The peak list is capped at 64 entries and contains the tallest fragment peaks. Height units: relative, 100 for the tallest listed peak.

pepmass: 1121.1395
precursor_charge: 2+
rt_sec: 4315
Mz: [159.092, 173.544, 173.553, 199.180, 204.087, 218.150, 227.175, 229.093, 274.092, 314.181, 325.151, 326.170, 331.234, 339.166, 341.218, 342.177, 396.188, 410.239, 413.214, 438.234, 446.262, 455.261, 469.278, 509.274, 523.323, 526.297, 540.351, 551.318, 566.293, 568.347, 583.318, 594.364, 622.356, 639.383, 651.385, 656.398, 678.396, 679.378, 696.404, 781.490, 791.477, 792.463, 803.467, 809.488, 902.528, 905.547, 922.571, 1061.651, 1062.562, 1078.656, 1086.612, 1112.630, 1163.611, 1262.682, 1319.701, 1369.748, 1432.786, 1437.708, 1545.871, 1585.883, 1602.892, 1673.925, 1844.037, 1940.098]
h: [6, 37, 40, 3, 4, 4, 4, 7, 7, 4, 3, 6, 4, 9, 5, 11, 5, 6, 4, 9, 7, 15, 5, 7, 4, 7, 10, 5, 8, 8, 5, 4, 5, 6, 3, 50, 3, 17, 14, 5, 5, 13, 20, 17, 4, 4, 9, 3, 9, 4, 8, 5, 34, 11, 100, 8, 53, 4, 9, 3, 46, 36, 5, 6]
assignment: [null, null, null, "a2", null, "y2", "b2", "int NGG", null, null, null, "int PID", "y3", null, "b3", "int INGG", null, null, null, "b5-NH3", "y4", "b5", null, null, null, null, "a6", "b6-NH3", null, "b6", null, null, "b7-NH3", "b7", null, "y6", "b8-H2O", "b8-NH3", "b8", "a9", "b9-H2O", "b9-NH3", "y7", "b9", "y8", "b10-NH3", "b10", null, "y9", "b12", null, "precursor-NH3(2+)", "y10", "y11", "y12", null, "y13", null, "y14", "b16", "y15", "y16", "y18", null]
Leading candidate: LINGGIAGLIGVTC(cam)VFPIDLAK
Probability correct: 99%
PTMs: carbamidomethylation on C14
Chemical formula: C103H173N25O28S
Calculated monoisotopic mass: 2240.2603 Da
Mass error: +1.9 ppm
Protein match: Mitochondrial glutamate carrier 1 (Slc25a22, Q9D6M3)
Taxon: Mus musculus

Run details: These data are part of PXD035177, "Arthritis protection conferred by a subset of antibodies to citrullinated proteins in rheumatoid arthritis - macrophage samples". The sample was taken from Mus musculus. The sample: material: macrophage protein extract; treatment: LPS stimulation overnight; dose: 500 ng/ml LPS; extract: immunoprecipitation with biotinylated monoclonal antibody. The proteins were cleaved with trypsin. Measured on Orbitrap Fusion Lumos (HCD).